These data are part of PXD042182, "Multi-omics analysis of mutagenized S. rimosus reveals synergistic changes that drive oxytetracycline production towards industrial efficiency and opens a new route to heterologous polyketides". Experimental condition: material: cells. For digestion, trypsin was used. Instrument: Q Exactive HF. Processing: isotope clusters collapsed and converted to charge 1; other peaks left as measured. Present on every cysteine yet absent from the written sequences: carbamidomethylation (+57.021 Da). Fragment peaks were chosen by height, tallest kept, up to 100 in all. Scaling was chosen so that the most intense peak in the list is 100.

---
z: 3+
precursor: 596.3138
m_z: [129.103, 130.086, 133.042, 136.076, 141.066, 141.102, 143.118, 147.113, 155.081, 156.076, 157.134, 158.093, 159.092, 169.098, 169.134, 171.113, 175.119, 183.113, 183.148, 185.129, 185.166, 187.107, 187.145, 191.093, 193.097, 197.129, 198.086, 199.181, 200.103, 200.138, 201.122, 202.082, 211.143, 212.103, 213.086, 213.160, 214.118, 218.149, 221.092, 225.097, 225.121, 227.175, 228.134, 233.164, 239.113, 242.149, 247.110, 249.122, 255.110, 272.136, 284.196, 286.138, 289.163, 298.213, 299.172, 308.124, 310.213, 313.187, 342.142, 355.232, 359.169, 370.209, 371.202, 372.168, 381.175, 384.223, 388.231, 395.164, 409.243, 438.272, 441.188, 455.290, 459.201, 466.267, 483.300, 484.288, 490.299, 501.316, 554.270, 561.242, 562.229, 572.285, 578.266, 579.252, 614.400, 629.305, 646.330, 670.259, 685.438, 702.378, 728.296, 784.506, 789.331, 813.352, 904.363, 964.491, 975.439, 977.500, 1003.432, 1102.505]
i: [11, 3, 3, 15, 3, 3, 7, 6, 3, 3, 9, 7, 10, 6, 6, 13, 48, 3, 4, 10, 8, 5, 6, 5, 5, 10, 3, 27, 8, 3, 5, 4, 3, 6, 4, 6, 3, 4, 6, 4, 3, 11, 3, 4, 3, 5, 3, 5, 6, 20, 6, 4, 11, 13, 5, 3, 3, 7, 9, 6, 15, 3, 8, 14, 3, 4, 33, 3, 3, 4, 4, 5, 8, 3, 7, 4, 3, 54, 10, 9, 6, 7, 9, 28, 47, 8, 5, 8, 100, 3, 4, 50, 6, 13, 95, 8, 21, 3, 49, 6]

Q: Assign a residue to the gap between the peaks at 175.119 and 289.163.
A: Spacing 114.044 -> asparagine (N), residue mass 114.043.

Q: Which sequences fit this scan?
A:
  AYHSLGCDVVALIVNR (confidence 0.99)

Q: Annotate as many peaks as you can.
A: y6 685.44, b8 904.36, y4 501.32, y7 784.51, b9 1003.43, y1 175.12, y5 614.40, y3 388.23, int. LI-CO 199.18, a9 975.44, y2-NH3 272.14, immonium Y 136.08, b3 372.17, int. LG 171.11, int. ALI 298.21, y2 289.16, int. LI 227.18, b5-H2O 554.27, int. AL 185.13, b11-H2O++ 578.27, int. AL-CO 157.13, int. IV-CO 185.17, b4 459.20, y3-NH3 371.20, b6 629.31, y1-NH3 158.09, int. LG-CO 143.12, b5 572.29, int. IV 213.16, b10 1102.51, int. VAL 284.20, b7 789.33, int. SL 201.12, int. HS 225.10, y4-NH3 484.29, b4-H2O 441.19, int. VN 214.12, immonium C(cam) 133.04, int. SL-H2O 183.11

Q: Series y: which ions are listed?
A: y1, y2, y3, y4, y5, y6 and y7.